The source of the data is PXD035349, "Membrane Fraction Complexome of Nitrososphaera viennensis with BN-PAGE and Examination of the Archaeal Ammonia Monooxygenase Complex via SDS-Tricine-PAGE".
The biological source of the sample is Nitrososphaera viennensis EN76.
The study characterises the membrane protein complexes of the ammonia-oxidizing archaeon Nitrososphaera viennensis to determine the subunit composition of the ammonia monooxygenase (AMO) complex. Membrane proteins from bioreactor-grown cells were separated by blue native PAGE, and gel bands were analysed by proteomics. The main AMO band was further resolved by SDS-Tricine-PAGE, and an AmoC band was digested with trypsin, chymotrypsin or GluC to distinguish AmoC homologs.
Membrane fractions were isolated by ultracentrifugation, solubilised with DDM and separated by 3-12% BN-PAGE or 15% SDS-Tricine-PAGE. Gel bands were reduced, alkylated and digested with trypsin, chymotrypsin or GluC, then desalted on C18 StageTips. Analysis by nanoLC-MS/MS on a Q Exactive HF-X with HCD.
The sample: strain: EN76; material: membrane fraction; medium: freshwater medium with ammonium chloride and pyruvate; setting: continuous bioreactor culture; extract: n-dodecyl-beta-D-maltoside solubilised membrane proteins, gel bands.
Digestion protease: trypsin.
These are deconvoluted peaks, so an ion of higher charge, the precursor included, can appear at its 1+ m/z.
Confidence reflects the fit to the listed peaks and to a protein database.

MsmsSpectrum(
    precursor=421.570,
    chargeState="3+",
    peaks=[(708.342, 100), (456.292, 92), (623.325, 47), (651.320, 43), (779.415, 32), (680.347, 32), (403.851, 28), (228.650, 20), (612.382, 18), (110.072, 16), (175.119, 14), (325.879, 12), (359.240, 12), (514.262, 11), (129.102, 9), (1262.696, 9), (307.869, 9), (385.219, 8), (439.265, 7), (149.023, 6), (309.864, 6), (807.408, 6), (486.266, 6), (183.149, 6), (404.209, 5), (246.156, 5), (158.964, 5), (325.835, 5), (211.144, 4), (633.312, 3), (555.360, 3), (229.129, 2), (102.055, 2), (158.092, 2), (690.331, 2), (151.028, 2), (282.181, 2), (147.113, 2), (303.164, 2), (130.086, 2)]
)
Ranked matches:
1) LRDEHGVPLAR, probability 0.99
PTMs: none
Formula: C54H91N19O16
Monoisotopic mass: 1261.6891 Da
Matched intensity: 85%
Backbone bonds with an ion: 8 of 10
Observed mass: 1261.688 Da
Stretches of unproven order: L1-D3
Peak annotations: immonium E at 102.06; immonium H at 110.07; y1-NH3 at 158.09; y1 at 175.12; PL-CO internal at 183.15; PL internal at 211.14; y4++ at 228.65; y2-NH3 at 229.13; y2 at 246.16; PLA internal at 282.18; y3 at 359.24; b3 at 385.22; b7++ at 404.21; y4-NH3 at 439.27; y4 at 456.29; a4 at 486.27; b4 at 514.26; y5 at 555.36; y6 at 612.38; a5 at 623.33; b5-H2O at 633.31; b5 at 651.32; a6 at 680.35; b6-H2O at 690.33; b6 at 708.34; a7 at 779.42; b7 at 807.41; p at 1262.70